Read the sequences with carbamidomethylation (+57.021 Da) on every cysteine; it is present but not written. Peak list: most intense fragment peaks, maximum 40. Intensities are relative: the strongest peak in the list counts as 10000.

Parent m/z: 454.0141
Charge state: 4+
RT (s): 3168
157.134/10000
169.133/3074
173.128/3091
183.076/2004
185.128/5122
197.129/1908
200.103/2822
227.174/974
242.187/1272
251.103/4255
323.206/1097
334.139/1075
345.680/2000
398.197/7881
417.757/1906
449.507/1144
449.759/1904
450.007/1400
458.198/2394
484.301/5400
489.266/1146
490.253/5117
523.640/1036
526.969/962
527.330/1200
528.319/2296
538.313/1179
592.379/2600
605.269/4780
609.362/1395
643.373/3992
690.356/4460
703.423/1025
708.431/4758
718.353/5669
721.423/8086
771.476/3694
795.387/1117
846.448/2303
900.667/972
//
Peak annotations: {"323.206": "y9 3+", "449.507": "p-H2O 4+", "449.759": "p-NH3 4+", "450.007": "p-NH3 4+ isotope", "458.198": "b4", "484.301": "y9 2+", "528.319": "y5-H2O", "605.269": "b5", "643.373": "y6", "690.356": "a6", "718.353": "b6", "771.476": "y7", "846.448": "b7"}
Match: EGRDFIKPVKPNTIAK
Assignment confidence: good, 90%
Modified residues: none | Chemical formula: C82H137N23O23 | Monoisotopic mass: 1812.0258 Da | Bonds covered: 6 of 15 | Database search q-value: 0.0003 | Taxon: Aquifex aeolicus | Neutral mass: 1812.027 Da | Residues whose order the peaks leave open: E1-D4, P8-V9, P11-K16

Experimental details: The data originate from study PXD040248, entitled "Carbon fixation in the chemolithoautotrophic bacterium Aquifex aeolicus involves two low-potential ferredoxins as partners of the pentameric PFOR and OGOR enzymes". The material is from Aquifex aeolicus. Sample details: strain: VF5; material: cells; medium: SME mineral medium with H2/CO2 and thiosulfate; time: late exponential phase; extract: soluble fraction. Peptides were generated by digestion with trypsin. Tandem mass spectra were obtained on Q Exactive by means of HCD fragmentation.